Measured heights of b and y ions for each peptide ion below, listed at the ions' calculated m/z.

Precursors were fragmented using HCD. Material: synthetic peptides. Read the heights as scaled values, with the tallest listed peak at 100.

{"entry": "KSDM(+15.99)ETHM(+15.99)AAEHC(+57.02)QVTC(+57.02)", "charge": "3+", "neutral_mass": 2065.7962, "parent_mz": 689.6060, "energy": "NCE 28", "data": [[179.048, 90, "y_1+"], [280.096, 100, "y_2+"], [331.161, 3, "b_3+"], [379.165, 5, "y_3+"], [423.177, 13, "b_7++"], [496.694, 11, "b_8++"], [532.213, 7, "b_9++"], [567.731, 3, "b_10++"], [607.239, 3, "b_5+"], [632.253, 3, "b_11++"], [667.254, 4, "y_5+"], [680.266, 3, "y_11++"], [700.782, 7, "b_12++"], [708.287, 5, "b_6+"], [780.797, 20, "b_13++"], [804.313, 4, "y_6+"], [844.827, 45, "b_14++"], [845.346, 36, "b_7+"], [894.361, 67, "b_15++"], [944.885, 29, "b_16++"], [969.858, 8, "y_16++"], [1075.430, 6, "y_9+"]]}

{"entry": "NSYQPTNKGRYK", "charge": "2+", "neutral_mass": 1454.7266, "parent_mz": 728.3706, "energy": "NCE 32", "data": [[147.113, 6, "y_1+"], [202.082, 10, "b_2+"], [365.146, 25, "b_3+"], [482.272, 11, "y_8++"], [493.204, 3, "b_4+"], [523.299, 8, "y_4+"], [573.786, 4, "b_10++"], [627.833, 7, "y_10++"], [671.349, 4, "y_11++"], [866.484, 7, "y_7+"], [963.537, 100, "y_8+"], [1091.596, 12, "y_9+"]]}

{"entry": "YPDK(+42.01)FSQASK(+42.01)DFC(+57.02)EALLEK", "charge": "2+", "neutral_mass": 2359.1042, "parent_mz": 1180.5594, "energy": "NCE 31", "data": [[147.113, 24, "y_1+"], [261.123, 14, "b_2+"], [276.155, 52, "y_2+"], [389.239, 100, "y_3+"], [502.324, 47, "y_4+"], [546.256, 98, "b_4+"], [573.361, 30, "y_5+"], [676.312, 61, "b_11++"], [693.324, 74, "b_5+"], [780.356, 20, "b_6+"], [862.434, 23, "y_7+"], [908.415, 25, "b_7+"], [979.452, 62, "b_8+"], [1009.502, 58, "y_8+"], [1099.028, 21, "y_18++"], [1124.529, 63, "y_9+"], [1294.635, 20, "y_10+"], [1351.616, 27, "b_11+"], [1381.667, 87, "y_11+"], [1452.704, 75, "y_12+"], [1667.795, 82, "y_14+"], [1814.863, 31, "y_15+"]]}

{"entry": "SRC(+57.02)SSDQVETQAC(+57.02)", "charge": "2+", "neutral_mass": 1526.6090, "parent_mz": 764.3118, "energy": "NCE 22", "data": [[179.048, 48, "y_1+"], [244.140, 3, "b_2+"], [250.086, 79, "y_2+"], [378.144, 21, "y_3+"], [479.192, 38, "y_4+"], [525.219, 10, "b_9++"], [575.743, 10, "b_10++"], [578.235, 3, "b_5+"], [608.234, 24, "y_5+"], [639.773, 34, "b_11++"], [675.291, 100, "b_12++"], [693.262, 10, "b_6+"], [707.303, 10, "y_6+"], [821.321, 14, "b_7+"], [920.389, 41, "b_8+"], [1049.432, 45, "b_9+"], [1150.479, 24, "b_10+"], [1278.538, 38, "b_11+"], [1349.575, 24, "b_12+"]]}

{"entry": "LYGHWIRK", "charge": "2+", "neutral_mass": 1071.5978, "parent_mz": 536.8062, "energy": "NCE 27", "data": [[147.113, 4, "y_1+"], [277.155, 12, "b_2+"], [303.214, 13, "y_2+"], [334.176, 3, "b_3+"], [370.222, 25, "y_5++"], [398.732, 100, "y_6++"], [416.298, 19, "y_3+"], [463.753, 18, "b_7++"], [471.235, 20, "b_4+"], [480.264, 83, "y_7++"], [602.377, 45, "y_4+"], [657.314, 10, "b_5+"], [739.436, 5, "y_5+"], [770.398, 9, "b_6+"], [796.458, 81, "y_6+"], [959.521, 13, "y_7+"]]}

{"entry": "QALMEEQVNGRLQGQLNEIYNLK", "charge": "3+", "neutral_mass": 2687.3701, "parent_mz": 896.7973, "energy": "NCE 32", "data": [[147.113, 35, "y_1+"], [200.103, 59, "b_2+"], [313.187, 100, "b_3+"], [374.240, 26, "y_3+"], [444.228, 24, "b_4+"], [537.303, 24, "y_4+"], [650.387, 24, "y_5+"], [823.455, 41, "y_14++"], [880.476, 83, "y_15++"], [930.010, 43, "y_16++"], [994.040, 48, "y_17++"], [1058.561, 83, "y_18++"], [1123.082, 78, "y_19++"], [1188.602, 70, "y_20++"], [1191.637, 33, "y_10+"], [1245.145, 52, "y_21++"]]}

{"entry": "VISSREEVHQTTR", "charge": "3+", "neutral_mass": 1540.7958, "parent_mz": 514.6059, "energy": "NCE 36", "data": [[175.119, 8, "y_1+"], [213.160, 4, "b_2+"], [276.167, 2, "y_2+"], [321.670, 11, "y_5++"], [371.204, 3, "y_6++"], [377.214, 9, "y_3+"], [505.273, 23, "y_4+"], [578.297, 1, "y_9++"], [583.302, 1, "b_10++"], [642.332, 9, "y_5+"], [665.329, 100, "y_11++"], [721.871, 43, "y_12++"], [741.400, 4, "y_6+"], [801.410, 15, "b_7+"], [870.443, 2, "y_7+"], [900.479, 7, "b_8+"], [999.485, 3, "y_8+"]]}

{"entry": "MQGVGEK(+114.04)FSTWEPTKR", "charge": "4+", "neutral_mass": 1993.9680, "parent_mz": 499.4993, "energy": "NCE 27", "data": [[175.119, 14, "y_1+"], [251.161, 37, "y_4++"], [260.106, 41, "b_2+"], [317.128, 14, "b_3+"], [404.262, 6, "y_3+"], [408.722, 18, "y_6++"], [416.196, 7, "b_4+"], [422.703, 6, "b_7++"], [459.246, 27, "y_7++"], [465.246, 13, "y_10+++"], [501.314, 100, "y_4+"], [502.762, 81, "y_8++"], [508.260, 8, "y_11+++"], [527.267, 29, "y_12+++"], [560.290, 20, "y_13+++"], [576.296, 84, "y_9++"], [579.297, 47, "y_14+++"], [602.260, 8, "b_6+"], [621.983, 9, "y_15+++"], [630.357, 37, "y_5+"], [697.365, 25, "y_10++"], [761.886, 13, "y_11++"], [790.397, 65, "y_12++"], [816.436, 21, "y_6+"], [1004.516, 7, "y_8+"]]}

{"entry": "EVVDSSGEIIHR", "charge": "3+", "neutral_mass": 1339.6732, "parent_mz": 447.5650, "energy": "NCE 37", "data": [[156.593, 2, "y_2++"], [175.119, 100, "y_1+"], [213.135, 2, "y_3++"], [229.118, 16, "b_2+"], [269.677, 8, "y_4++"], [312.178, 71, "y_2+"], [334.198, 2, "y_5++"], [362.709, 11, "y_6++"], [406.225, 18, "y_7++"], [425.262, 87, "y_3+"], [449.741, 9, "y_8++"], [507.254, 6, "y_9++"], [538.346, 79, "y_4+"], [667.389, 28, "y_5+"], [724.410, 88, "y_6+"], [811.442, 62, "y_7+"], [898.474, 41, "y_8+"], [1013.501, 29, "y_9+"]]}

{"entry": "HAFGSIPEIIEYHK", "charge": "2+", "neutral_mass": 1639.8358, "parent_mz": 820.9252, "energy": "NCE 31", "data": [[147.113, 6, "y_1+"], [209.103, 100, "b_2+"], [284.172, 22, "y_2+"], [356.172, 12, "b_3+"], [413.193, 5, "b_4+"], [420.206, 2, "b_8++"], [447.235, 15, "y_3+"], [476.748, 3, "b_9++"], [500.225, 10, "b_5+"], [514.774, 1, "y_8++"], [533.290, 4, "b_10++"], [576.278, 10, "y_4+"], [613.309, 21, "b_6+"], [689.362, 10, "y_5+"], [747.872, 2, "b_13++"], [802.446, 12, "y_6+"], [839.405, 9, "b_8+"], [931.488, 1, "y_7+"], [952.489, 8, "b_9+"], [1028.541, 42, "y_8+"], [1065.573, 3, "b_10+"], [1141.625, 5, "y_9+"], [1194.615, 7, "b_11+"], [1228.657, 3, "y_10+"], [1285.679, 15, "y_11+"], [1357.679, 6, "b_12+"], [1432.747, 32, "y_12+"], [1503.784, 9, "y_13+"]]}

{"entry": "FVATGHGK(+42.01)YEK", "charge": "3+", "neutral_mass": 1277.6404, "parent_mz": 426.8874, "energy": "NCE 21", "data": [[147.113, 1, "y_1+"], [247.144, 9, "b_2+"], [402.206, 3, "y_6++"], [430.717, 6, "y_7++"], [481.241, 8, "y_8++"], [516.759, 100, "y_9++"], [566.293, 16, "y_10++"], [666.346, 3, "y_5+"], [860.426, 2, "y_7+"]]}